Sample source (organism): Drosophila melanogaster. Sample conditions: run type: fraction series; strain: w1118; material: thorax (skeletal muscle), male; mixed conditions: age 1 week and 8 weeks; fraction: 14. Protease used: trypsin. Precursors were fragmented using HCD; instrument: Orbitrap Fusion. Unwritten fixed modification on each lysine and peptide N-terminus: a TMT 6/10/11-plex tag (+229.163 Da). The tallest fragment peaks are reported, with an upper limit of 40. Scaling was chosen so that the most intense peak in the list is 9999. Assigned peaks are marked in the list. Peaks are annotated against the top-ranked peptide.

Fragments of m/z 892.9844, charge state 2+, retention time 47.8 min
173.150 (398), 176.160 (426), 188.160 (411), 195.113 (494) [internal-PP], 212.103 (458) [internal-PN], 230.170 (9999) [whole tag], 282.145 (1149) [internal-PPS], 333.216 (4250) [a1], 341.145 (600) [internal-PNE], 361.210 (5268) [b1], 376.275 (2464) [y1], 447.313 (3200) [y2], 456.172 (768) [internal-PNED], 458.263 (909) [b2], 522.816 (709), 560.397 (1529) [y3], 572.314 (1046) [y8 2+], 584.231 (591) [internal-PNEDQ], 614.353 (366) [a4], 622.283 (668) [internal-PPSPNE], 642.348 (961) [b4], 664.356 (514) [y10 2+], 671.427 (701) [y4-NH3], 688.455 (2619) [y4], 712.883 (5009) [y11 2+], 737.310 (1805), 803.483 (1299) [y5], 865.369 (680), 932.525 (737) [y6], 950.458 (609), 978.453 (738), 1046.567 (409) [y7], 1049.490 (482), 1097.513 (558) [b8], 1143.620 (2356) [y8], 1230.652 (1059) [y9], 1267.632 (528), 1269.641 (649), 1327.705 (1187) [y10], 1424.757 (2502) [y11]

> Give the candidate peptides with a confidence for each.
MPPSPNEDQIAK - almost certain, 99%

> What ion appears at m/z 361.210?
The ion b1 accounts for m/z 361.210: the first residue (M), charge 1+.

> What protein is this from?
GEO08987p1 (Dmel\CG5323, Q7JVK8), residues 94 to 105.

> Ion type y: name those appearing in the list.
y1, y2, y3, y4, y5, y6, y7, y8, y9, y10 and y11.

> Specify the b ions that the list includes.
b1, b2, b4 and b8.